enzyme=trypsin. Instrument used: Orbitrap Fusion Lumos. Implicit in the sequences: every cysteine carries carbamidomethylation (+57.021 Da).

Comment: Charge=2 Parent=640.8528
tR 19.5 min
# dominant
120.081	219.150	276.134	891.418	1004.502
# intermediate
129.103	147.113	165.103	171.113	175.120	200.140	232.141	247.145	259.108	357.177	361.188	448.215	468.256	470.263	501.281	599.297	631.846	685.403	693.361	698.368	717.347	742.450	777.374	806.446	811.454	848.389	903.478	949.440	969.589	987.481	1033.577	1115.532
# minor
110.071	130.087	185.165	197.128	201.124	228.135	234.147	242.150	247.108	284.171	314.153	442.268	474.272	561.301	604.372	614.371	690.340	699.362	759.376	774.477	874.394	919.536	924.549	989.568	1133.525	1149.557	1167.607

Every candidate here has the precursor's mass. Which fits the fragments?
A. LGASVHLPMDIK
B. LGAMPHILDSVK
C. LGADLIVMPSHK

Answer: C

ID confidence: 0.99
Marked peaks: y1 at 147.113, y2 at 284.171, y4 at 468.256, y5 at 599.297, y6 at 698.368, y7 at 811.454, y11 at 1167.607, b2 at 171.113, b3 at 242.150, b4 at 357.177, b5 at 470.263, y1-H2O at 129.103, y1-NH3 at 130.087, a5 at 442.268, prec-H2O++ at 631.846, Imm-H at 110.071
Likely also present: FDDSMALGAPTR, 2+, precursor 640.80. Ions: y1 at 175.120, y5 at 501.281, y7 at 685.403, y9 at 903.478, y11 at 1133.525